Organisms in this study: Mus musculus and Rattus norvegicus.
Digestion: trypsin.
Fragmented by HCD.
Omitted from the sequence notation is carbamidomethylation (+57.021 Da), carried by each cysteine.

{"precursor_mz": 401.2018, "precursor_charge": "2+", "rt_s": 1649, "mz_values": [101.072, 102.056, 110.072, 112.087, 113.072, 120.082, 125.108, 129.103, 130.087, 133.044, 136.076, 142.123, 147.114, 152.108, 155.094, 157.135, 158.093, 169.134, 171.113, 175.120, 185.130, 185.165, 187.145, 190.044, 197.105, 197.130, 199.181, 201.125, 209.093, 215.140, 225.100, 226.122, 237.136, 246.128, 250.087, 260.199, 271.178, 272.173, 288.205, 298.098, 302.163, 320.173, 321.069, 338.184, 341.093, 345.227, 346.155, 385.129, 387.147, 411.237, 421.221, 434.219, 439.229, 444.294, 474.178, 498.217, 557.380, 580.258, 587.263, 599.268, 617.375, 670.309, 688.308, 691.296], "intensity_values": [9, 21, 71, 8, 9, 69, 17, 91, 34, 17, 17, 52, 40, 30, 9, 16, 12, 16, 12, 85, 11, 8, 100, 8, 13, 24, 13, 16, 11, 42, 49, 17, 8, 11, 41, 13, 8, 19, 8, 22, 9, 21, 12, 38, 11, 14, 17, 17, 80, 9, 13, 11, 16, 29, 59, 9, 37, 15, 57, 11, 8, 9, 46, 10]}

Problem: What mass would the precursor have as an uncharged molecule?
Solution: Applying (m/z − 1.00728) × 2 yields 800.389 Da.

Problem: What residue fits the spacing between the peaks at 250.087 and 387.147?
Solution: The two peaks differ by 137.060; this matches histidine (H), residue mass 137.059.

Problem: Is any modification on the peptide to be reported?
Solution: No modification to report.

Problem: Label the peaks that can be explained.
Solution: y2 +CA at 250.087, y3 +H at 387.147, y4 +S at 474.178, y5 +L at 587.263, y6 +T at 688.308, b2 +LT at 215.140, b2-H2O at 197.130, a2 at 187.145, internal LSH-H2O at 320.173, internal LSH at 338.184, internal SHC at 385.129, internal TLSH at 439.229, internal LSHC at 498.217, H immonium at 110.072, C(cam) immonium at 133.044

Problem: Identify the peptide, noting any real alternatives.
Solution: LTLSHCA
Est. probability: 95%

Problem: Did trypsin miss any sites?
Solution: None present.

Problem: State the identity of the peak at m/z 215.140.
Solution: It is b2 at m/z 215.140: the first 2 residues (LT), charge 1+.